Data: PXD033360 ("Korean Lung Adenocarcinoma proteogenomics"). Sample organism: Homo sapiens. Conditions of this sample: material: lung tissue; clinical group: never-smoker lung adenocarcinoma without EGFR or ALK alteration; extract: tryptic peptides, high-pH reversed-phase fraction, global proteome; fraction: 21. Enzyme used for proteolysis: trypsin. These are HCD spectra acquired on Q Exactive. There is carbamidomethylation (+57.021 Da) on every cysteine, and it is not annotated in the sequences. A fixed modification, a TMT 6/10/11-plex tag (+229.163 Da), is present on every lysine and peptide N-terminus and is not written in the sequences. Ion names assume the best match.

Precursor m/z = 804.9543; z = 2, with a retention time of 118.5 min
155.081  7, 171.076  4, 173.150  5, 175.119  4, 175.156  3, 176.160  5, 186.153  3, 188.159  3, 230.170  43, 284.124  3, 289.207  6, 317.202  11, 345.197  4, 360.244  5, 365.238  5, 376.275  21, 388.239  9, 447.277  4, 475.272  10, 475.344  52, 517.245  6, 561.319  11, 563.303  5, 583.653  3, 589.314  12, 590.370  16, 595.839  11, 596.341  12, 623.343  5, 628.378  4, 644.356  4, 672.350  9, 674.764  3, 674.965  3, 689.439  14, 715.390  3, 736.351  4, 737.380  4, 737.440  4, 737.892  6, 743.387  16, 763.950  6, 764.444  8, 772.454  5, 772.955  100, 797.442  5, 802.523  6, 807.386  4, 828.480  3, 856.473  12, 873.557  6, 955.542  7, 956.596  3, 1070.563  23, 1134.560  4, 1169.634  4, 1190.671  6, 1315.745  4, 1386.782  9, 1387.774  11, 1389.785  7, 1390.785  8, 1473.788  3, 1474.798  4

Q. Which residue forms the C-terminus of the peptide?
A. Lysine, written K.

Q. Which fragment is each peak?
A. 376.275: y1, 475.344: y2, 590.370: y3, 689.439: y4, 802.523: y5, 873.557: y6, 317.202: b1, 388.239: b2, 475.272: b3, 589.314: b4, 736.351: b5, 807.386: b6, 1134.560: b9, 956.596: y7-CH4SO, 672.350: b5-CH4SO, 743.387: b6-CH4SO, 856.473: b7-CH4SO, 955.542: b8-CH4SO, 1070.563: b9-CH4SO, 1169.634: b10-CH4SO, 289.207: a1, 360.244: a2, 447.277: a3, 561.319: a4, 772.955: precursor-CH4SO²⁺, 230.170: intact tag

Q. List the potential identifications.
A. SASNM[Oxidation]AIVDVK [99%]

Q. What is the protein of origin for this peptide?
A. Alpha-2-macroglobulin (A2M, P01023), residues 1374 to 1384.

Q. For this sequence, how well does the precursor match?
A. The mass error is -1.1 ppm, as the calculated m/z is 804.9552.

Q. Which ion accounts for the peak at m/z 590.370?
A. mz=590.370; ion=y3; description=the last 3 residues (DVK), charge 1+